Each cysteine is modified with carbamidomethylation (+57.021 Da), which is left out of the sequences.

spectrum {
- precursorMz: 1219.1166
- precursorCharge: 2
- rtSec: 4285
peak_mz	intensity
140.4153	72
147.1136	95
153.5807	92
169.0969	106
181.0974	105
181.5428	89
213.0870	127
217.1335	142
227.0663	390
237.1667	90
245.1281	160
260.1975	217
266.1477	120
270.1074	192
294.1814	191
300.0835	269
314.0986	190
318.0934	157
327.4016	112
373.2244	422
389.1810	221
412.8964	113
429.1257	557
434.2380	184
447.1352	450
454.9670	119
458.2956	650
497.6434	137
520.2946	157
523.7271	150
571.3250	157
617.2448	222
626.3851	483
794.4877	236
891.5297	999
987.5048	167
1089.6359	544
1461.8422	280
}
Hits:
#1 [Acetyl]-SDSDIGPDFPFKPTPPAPAPTLK | 0.90
PTMs: acetylation on the N-terminus
Chemical formula: C113H169N25O35
Calculated mass: 2436.2213 Da
Precursor error: -1.1 ppm
Bond coverage: 10 of 22
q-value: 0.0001
Organism: Madurella mycetomatis
Marked peaks: 147.11: y1+ | 169.10: int. PA | 213.09: int. PD | 217.13: int. FP-CO | 227.07: b2-H2O+ | 245.13: int. FP | 260.20: y2+ | 266.15: int. PPA | 270.11: int. GPD | 300.08: int. DSD-H2O | 314.10: b3-H2O+ | 318.09: int. DSD | 373.22: int. PFK | 429.13: b4-H2O+ | 434.24: int. PPAPA | 447.14: b4+ | 458.30: y4+ | 520.29: int. FPFK | 571.33: int. PFKPT | 617.24: b6+ | 626.39: y6+ | 794.49: y8+ | 891.53: y9+ | 1089.64: y11+ | 1461.84: y14+

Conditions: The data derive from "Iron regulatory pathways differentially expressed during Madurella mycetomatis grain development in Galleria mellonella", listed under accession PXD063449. The sample originates from Madurella mycetomatis. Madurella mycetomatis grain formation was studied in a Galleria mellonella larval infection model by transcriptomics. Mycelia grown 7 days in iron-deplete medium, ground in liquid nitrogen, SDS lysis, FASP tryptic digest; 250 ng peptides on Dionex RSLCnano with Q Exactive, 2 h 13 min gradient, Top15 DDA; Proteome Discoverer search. Sample details: strain: MM55; material: mycelia; treatment: iron limitation; time: 7 days; medium: iron-deplete yeast nitrogen base with glucose and glutamine, pH 6.5; extract: SDS lysate, FASP tryptic digest. Enzyme used for proteolysis: trypsin. Spectra from Q Exactive, fragmentation method HCD.